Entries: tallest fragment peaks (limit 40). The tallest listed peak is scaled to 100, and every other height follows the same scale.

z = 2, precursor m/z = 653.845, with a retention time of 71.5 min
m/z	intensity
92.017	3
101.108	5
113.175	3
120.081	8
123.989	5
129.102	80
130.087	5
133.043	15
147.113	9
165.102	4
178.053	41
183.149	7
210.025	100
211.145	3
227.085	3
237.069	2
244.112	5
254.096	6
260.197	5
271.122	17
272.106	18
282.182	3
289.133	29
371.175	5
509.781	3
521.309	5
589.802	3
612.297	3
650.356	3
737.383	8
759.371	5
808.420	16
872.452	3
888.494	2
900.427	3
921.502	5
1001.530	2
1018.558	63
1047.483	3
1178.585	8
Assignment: KC(+57.02)PIASENFLK
Estimated probability: 0.99
Mods: carbamidomethylation on C2; Theoretical neutral mass: 1305.6751 Da; Share of listed intensity explained: 65%; Bond coverage: 10 of 10; Observed mass: 1305.675 Da
What each peak is:
- a1, 101.11
- imm. F, 120.08
- y1-H2O, 129.10
- y1-NH3, 130.09
- imm. C(cam), 133.04
- y1, 147.11
- int PI-CO, 183.15
- int PI, 211.15
- y2, 260.20
- b2-H2O, 271.12
- b2-NH3, 272.11
- int PIA, 282.18
- b2, 289.13
- int C(+57.02)PI, 371.18
- y9^2+, 509.78
- y4, 521.31
- y10^2+, 589.80
- int PIASEN, 612.30
- y5, 650.36
- y6, 737.38
- y7, 808.42
- b8, 900.43
- y8, 921.50
- y9-NH3, 1001.53
- y9, 1018.56
- b9, 1047.48
- y10, 1178.59

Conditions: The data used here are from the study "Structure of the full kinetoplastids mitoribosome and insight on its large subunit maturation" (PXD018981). Organisms in this study: Leishmania tarentolae and Trypanosoma cruzi cruzi. Proteolytic enzyme: trypsin. Instrument: Q Exactive (fragmentation by HCD).